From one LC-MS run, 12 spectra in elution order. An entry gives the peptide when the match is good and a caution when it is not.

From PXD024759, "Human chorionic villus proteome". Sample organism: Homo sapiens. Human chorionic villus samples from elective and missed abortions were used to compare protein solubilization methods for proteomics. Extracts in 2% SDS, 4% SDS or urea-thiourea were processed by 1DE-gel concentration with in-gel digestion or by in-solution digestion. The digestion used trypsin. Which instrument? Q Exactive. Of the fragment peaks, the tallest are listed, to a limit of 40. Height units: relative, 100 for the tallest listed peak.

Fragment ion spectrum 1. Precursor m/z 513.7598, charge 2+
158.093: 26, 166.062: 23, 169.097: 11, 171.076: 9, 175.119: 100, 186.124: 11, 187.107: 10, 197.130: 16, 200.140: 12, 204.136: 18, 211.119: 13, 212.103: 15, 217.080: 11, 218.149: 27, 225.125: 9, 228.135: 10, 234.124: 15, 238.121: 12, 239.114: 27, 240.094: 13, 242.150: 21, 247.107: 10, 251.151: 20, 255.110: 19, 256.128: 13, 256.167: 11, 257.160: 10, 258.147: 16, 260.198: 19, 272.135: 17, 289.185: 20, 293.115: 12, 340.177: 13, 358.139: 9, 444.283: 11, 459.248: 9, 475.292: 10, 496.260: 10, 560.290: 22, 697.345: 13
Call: TDIHTFHR
ID confidence: very high
Not ruled out: none
Chemical formula: C45H67N15O13; Protein match: 17-beta-hydroxysteroid dehydrogenase type 1 (HSD17B1, P14061)
Identified fragments: 175.119 [y1 +R], 459.248 [y3 +FH], 560.290 [y4 +T], 697.345 [y5 +H], 217.080 [b2 +TD], 158.093 [y1-NH3], 272.135 [y4-NH3++], 340.177 [y5-H2O++]

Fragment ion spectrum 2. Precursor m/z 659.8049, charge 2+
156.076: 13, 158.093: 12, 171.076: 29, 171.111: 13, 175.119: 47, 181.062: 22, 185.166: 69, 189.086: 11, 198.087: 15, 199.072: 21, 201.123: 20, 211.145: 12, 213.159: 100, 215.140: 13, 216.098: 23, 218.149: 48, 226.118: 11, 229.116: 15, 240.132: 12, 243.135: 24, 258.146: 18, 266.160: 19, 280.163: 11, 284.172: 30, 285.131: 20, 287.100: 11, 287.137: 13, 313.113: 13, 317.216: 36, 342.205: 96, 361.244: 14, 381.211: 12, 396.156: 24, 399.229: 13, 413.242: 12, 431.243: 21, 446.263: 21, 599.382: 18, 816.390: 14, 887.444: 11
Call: ESNTAGNDVFHK
ID confidence: high
Not ruled out: none
Chemical formula: C55H83N17O21; Protein match: Chloride intracellular channel protein 3 (CLIC3, O95833)
Identified fragments: 284.172 [y2 +HK], 431.243 [y3 +F], 816.390 [y7], 887.444 [y8 +A], 266.160 [y2-H2O], 199.072 [b2-H2O], 313.113 [b3-H2O], 189.086 [a2]

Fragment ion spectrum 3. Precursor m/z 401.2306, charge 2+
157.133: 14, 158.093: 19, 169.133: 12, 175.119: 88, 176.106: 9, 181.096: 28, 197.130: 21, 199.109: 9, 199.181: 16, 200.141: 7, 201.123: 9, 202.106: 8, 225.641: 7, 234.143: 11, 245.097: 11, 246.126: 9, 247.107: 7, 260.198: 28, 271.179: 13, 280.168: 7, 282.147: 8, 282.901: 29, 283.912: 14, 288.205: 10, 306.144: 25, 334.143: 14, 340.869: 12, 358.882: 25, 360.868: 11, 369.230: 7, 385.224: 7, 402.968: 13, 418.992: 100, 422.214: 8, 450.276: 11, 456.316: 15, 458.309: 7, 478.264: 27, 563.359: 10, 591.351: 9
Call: M[+15.9949]PTPVIK
ID confidence: high
Not ruled out: none
Chemical formula: C36H64N8O10S; Protein match: Fumarate hydratase, mitochondrial (FH, P07954)
Identified fragments: 260.198 [y2 +IK], 456.316 [y4 +PV], 245.097 [b2 +M[+15.9949]P], 181.096 [b2-CH4SO], 282.147 [b3-CH4SO], 478.264 [b5-CH4SO], 591.351 [b6-CH4SO], 369.230 [parent-CH4SO++]

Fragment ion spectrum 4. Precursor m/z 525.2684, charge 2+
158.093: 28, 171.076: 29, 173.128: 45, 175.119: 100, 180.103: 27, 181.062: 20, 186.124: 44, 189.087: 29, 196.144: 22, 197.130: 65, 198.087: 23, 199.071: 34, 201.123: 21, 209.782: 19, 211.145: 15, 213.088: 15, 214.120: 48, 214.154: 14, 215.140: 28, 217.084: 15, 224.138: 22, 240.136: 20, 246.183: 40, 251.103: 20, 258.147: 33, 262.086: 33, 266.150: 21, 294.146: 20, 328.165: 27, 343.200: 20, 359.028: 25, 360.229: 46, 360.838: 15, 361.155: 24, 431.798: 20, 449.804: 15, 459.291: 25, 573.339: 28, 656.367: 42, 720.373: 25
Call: ESIM[+15.9949]NVNVK
ID confidence: very high
Not ruled out: none
Chemical formula: C43H76N12O16S
Identified fragments: 246.183 [y2 +VK], 360.229 [y3 +N], 459.291 [y4 +V], 573.339 [y5 +N], 720.373 [y6 +M[+15.9949]], 217.084 [b2 +ES], 343.200 [y3-NH3], 199.071 [b2-H2O], 189.087 [a2], 328.165 [internal NVN], 361.155 [internal M[+15.9949]NV]

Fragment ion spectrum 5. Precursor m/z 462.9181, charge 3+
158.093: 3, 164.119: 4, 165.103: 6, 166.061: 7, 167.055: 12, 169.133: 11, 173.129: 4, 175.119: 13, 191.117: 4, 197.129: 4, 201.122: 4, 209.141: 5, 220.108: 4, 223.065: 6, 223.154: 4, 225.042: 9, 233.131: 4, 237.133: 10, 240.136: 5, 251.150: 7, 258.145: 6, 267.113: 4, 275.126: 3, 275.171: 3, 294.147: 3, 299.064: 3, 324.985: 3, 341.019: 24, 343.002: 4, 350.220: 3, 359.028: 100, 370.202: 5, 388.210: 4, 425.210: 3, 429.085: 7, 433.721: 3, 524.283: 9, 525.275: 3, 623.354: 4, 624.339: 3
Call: VHLHHVQNFQK
ID confidence: high
Not ruled out: none
Chemical formula: C63H95N21O15; Protein match: Cholesterol side-chain cleavage enzyme, mitochondrial (CYP11A1, P05108)
Identified fragments: 275.171 [y2 +QK], 237.133 [b2 +VH], 350.220 [b3 +L], 624.339 [b5 +HH], 258.145 [y2-NH3], 209.141 [a2]

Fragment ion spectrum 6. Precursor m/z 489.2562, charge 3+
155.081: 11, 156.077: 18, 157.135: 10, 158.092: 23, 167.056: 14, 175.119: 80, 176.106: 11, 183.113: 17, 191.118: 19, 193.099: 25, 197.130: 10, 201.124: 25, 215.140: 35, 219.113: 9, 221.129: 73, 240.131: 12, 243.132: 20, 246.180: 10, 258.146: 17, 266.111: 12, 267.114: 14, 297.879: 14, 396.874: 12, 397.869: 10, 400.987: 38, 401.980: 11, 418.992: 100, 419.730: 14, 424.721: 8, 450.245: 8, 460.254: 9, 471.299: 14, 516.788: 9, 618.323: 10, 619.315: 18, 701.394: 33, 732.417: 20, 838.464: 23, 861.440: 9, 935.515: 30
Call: NPYRSLVAEFNR
ID confidence: low
Not ruled out: none
Identified fragments: 175.119 [y1 +R], 158.092 [y1-NH3], 619.315 [y10-NH3++]

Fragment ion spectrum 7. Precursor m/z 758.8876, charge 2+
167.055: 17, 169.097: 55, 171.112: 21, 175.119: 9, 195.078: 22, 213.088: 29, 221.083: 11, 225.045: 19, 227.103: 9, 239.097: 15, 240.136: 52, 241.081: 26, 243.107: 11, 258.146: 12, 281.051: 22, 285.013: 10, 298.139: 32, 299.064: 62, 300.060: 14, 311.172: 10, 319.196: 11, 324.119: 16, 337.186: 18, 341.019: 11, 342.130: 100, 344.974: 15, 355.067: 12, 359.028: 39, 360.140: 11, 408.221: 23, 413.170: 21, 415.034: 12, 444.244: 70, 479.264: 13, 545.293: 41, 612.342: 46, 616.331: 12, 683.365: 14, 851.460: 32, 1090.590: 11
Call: VALNQEVM[+15.9949]APEATK
ID confidence: high
Not ruled out: none
Chemical formula: C64H109N17O23S; Protein match: Cholesterol side-chain cleavage enzyme, mitochondrial (CYP11A1, P05108)
Identified fragments: 319.196 [y3 +ATK], 545.293 [y5 +PE], 616.331 [y6 +A], 171.112 [b2 +VA]

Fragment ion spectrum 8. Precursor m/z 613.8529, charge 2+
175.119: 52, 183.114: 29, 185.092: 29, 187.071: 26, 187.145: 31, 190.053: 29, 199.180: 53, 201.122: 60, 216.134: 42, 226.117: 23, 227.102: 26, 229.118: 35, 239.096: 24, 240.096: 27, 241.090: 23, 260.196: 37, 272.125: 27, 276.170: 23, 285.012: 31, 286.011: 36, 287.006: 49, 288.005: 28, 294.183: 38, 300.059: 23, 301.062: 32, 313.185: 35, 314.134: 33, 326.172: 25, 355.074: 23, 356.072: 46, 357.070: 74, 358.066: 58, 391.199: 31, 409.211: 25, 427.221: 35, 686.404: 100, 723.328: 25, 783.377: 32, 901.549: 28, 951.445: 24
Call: IDPSKPESILK
ID confidence: high
Not ruled out: none
Chemical formula: C55H95N13O18; Protein match: LRP chaperone MESD (MESD, Q14696)
Identified fragments: 260.196 [y2 +LK], 686.404 [y6], 901.549 [y8 +SK], 229.118 [b2 +ID], 326.172 [b3 +P], 201.122 [a2], 313.185 [internal PSK], 314.134 [internal PES], 427.221 [internal PESI]

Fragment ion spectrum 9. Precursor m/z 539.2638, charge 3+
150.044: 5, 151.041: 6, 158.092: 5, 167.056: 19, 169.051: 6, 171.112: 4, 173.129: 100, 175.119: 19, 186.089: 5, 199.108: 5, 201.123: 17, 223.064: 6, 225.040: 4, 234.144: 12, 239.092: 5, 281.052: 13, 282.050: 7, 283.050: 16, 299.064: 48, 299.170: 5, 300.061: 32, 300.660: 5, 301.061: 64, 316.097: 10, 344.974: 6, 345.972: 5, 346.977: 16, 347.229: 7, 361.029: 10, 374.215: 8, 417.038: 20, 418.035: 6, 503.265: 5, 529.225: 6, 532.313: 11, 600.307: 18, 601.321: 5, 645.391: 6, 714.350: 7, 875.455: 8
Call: QGM[+15.9949]LEEVVNPEAQR
ID confidence: high
Not ruled out: none
Chemical formula: C66H110N20O25S; Protein match: Cholesterol side-chain cleavage enzyme, mitochondrial (CYP11A1, P05108)
Identified fragments: 175.119 [y1 +R], 374.215 [y3 +AQ], 503.265 [y4 +E], 600.307 [y5 +P], 300.660 [y5++], 714.350 [y6 +N], 186.089 [b2 +QG], 316.097 [b3-NH3], 158.092 [a2]

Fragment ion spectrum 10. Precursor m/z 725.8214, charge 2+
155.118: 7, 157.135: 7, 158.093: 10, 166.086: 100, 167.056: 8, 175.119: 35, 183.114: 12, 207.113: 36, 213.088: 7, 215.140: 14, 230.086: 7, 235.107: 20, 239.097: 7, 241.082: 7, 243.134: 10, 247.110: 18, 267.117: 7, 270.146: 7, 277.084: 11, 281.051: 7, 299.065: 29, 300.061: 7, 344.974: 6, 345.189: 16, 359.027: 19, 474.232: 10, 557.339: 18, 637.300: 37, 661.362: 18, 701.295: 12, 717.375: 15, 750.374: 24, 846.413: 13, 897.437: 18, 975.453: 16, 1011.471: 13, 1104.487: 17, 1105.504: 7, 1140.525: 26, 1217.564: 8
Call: VM[+15.9949]ENFIYESM[+15.9949]R
ID confidence: high
Not ruled out: none
Chemical formula: C62H95N15O21S2; Protein match: Aromatase (CYP19A1, P11511)
Identified fragments: 175.119 [y1 +R], 701.295 [y5], 247.110 [b2 +VM[+15.9949]], 158.093 [y1-NH3], 345.189 [y3-CH4SO], 474.232 [y4-CH4SO], 750.374 [y6-CH4SO], 1140.525 [y9-CH4SO], 183.114 [b2-CH4SO]

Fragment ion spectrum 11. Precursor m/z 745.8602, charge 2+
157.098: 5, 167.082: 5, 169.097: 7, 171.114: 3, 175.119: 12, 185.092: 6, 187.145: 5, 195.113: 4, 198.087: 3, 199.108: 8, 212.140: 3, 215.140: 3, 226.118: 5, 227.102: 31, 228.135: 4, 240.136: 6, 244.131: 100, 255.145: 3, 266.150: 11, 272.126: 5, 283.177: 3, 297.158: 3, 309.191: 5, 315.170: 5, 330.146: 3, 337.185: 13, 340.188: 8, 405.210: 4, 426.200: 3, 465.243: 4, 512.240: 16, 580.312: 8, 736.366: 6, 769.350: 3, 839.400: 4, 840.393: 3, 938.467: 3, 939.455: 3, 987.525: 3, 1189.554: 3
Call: GAVGDPELGDPPAAPQ
ID confidence: high
Not ruled out: none
Chemical formula: C64H99N17O24; Protein match: 17-beta-hydroxysteroid dehydrogenase type 1 (HSD17B1, P14061)
Identified fragments: 244.131 [y2 +PQ], 315.170 [y3 +A], 580.312 [y6 +PPA], 228.135 [b3 +GAV], 226.118 [y2-H2O], 227.102 [y2-NH3], 297.158 [y3-H2O], 1189.554 [y12-NH3], 157.098 [internal VG], 169.097 [internal PA], 171.114 [internal AV], 195.113 [internal PP], 240.136 [internal PAA], 266.150 [internal PPA], 272.126 [internal VGD], 337.185 [internal PPAA], 340.188 [internal PEL]

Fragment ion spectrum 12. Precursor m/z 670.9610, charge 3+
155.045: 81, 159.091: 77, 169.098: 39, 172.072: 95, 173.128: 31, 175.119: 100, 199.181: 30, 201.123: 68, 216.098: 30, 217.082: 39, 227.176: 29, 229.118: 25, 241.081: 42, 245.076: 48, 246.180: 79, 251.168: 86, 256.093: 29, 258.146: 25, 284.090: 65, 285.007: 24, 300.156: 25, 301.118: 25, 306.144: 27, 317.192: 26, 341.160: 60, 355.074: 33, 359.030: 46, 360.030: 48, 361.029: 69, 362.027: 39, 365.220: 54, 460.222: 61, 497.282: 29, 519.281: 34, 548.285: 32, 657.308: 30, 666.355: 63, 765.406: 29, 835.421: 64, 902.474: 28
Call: GNEEGDSSGFEHVFSGEVK
ID confidence: high
Not ruled out: none
Chemical formula: C85H123N23O34; Protein match: Uridylate-specific endoribonuclease (ENDOU, P21128)
Identified fragments: 246.180 [y2 +VK], 519.281 [y5 +SGE], 666.355 [y6 +F], 765.406 [y7 +V], 902.474 [y8 +H], 172.072 [b2 +GN], 301.118 [b3 +E], 155.045 [b2-NH3], 284.090 [b3-NH3]